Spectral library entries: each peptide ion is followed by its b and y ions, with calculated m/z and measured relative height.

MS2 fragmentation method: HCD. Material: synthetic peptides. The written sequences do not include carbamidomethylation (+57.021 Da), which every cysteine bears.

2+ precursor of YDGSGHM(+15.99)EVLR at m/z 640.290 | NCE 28
175.119	12 (y1)
279.098	12 (b2)
288.203	7 (y2)
336.119	6 (b3)
387.271	8 (y3)
400.708	10 (y6^2)
423.151	2 (b4)
429.219	11 (y7^2)
472.735	11 (y8^2)
501.245	100 (y9^2)
516.314	9 (y4)
558.759	40 (y10^2)
617.231	8 (b6)
663.349	17 (y5)
764.267	1 (b7)
800.408	8 (y6)
857.430	16 (y7)
893.309	3 (b8)
992.378	4 (b9)
1001.483	15 (y9)
1105.462	6 (b10)
1116.510	5 (y10)

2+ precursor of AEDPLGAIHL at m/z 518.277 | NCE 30
201.087	90 (b2)
269.161	59 (y2)
312.197	3 (y6^2)
316.114	50 (b3)
360.724	100 (y7^2)
382.245	16 (y3)
413.167	6 (b4)
418.237	20 (y8^2)
453.282	10 (y4)
510.303	65 (y5)
526.251	2 (b5)
583.272	1 (b6)
623.388	25 (y6)
654.309	1 (b7)
720.440	82 (y7)
835.467	38 (y8)
964.510	1 (y9)

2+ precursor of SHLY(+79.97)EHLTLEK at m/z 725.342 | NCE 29
147.113	13 (y1)
225.098	100 (b2)
276.155	15 (y2)
338.182	37 (b3)
389.239	13 (y3)
424.160	5 (b6^2)
480.702	7 (b7^2)
490.287	19 (y4)
531.226	13 (b8^2)
581.212	8 (b4)
587.768	8 (b9^2)
603.371	8 (y5)
613.297	12 (y9^2)
652.290	34 (b10^2)
681.826	28 (y10^2)
710.255	7 (b5)
740.430	11 (y6)
847.313	15 (b6)
869.473	9 (y7)
960.398	15 (b7)
1061.445	8 (b8)
1112.502	41 (y8)
1174.529	8 (b9)
1225.586	72 (y9)
1303.572	10 (b10)

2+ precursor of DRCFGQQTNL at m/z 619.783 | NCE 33
132.102	14 (y1)
246.145	28 (y2)
272.135	15 (b2)
318.632	7 (b5^2)
347.193	7 (y3)
382.661	27 (b6^2)
432.166	20 (b3)
446.690	15 (b7^2)
497.214	13 (b8^2)
579.234	61 (b4)
636.256	46 (b5)
764.314	100 (b6)
892.373	51 (b7)
993.421	29 (b8)
1107.464	11 (b9)

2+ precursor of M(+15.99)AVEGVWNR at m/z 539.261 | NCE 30
175.119	4 (y1)
219.080	48 (b2)
289.162	8 (y2)
318.148	42 (b3)
447.191	4 (b4)
475.241	21 (y3)
504.212	2 (b5)
574.310	7 (y4)
631.331	57 (y5)
760.374	100 (y6)
859.442	65 (y7)
930.479	16 (y8)

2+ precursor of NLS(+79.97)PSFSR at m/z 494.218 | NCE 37
175.119	35 (y1)
228.134	10 (b2)
262.151	14 (y2)
297.156	37 (y5^2)
395.133	3 (b3)
409.219	18 (y3)
496.251	32 (y4)
593.304	100 (y5)